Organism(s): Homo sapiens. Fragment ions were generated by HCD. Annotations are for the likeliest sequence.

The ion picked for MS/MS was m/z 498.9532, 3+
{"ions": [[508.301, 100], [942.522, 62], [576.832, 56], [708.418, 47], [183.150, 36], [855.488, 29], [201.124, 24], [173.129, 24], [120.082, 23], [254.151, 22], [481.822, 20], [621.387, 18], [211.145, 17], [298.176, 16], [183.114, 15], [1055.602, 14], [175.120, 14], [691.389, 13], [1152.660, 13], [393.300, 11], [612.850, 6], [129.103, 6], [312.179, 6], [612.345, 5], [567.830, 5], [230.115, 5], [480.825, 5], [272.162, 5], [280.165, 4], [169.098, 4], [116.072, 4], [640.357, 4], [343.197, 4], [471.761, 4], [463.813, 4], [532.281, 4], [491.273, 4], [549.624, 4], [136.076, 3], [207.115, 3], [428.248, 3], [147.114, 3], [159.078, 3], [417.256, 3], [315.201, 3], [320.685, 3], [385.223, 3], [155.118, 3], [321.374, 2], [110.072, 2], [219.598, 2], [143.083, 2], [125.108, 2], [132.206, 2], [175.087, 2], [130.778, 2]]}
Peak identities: 175.120: y1; 312.179: y2; 508.301: y4; 621.387: y5; 708.418: y6; 855.488: y7; 428.248: y7^2; 942.522: y8; 471.761: y8^2; 1055.602: y9; 1152.660: y10; 576.832: y10^2; 612.345: y11^2; 691.389: y13^2; 201.124: b2; 272.162: b3; 343.197: b4; 491.273: y4-17; 567.830: y10-18^2; 183.114: b2-18; 254.151: b3-18; 173.129: a2; 143.083: internal AA; 159.078: internal SA; 169.098: internal AP; 183.150: internal PL-28; 211.145: internal PL; 230.115: internal SAA; 280.165: internal PLS-18; 298.176: internal PLS; 532.281: internal PLSFS; 110.072: H immonium; 120.082: F immonium; 612.850: y11^2 M+1
Sequence: LSAAPLSFSLPVHR
Confidence: confident, 99%
Modifications: none
Theoretical neutral mass: 1493.8354 Da
Mass error: +1.6 ppm
Share of listed intensity explained: 87%
Backbone bonds with an ion: 12 of 13
Source protein: Uncharacterized protein C3orf62 (C3orf62, Q6ZUJ4)
Organism: Homo sapiens
Observed mass: 1493.838 Da
Residues whose order the peaks leave open: P11-V12